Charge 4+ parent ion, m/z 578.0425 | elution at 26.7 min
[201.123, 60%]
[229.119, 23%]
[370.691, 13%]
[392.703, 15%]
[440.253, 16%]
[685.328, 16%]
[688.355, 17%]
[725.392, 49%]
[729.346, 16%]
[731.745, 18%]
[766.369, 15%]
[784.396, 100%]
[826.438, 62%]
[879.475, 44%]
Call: VESRPTNPSEGSK[GG]TGDLGHVK [probable]
PTMs: a diglycine remnant of ubiquitin on K13 | Elemental formula: C95H157N31O36 | Precursor mass error: +0.1 ppm | Backbone bonds with an ion: 5 of 20 | Source protein: Trafficking protein particle complex subunit 9 (Trappc9, Q3U0M1) | Protein positions: 832-852 | Order taken from the database: V1-E2, S3-N7, P8-K13, G15-L17, G18-K21
Matched peaks:
440.253	y(4)
725.392	y(7)
826.438	y(8)
229.119	b(2)
784.396	b(7)
392.703	b(7)++
201.123	a(2)

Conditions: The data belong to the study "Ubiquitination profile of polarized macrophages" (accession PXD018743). Organism(s): Mus musculus. Experimental condition: material: macrophages; treatment: interleukin-4; extract: K-ε-GG ubiquitin remnant peptide enrichment. Enzyme used for proteolysis: trypsin. For these measurements the instrument was Q Exactive and fragmentation was done by HCD.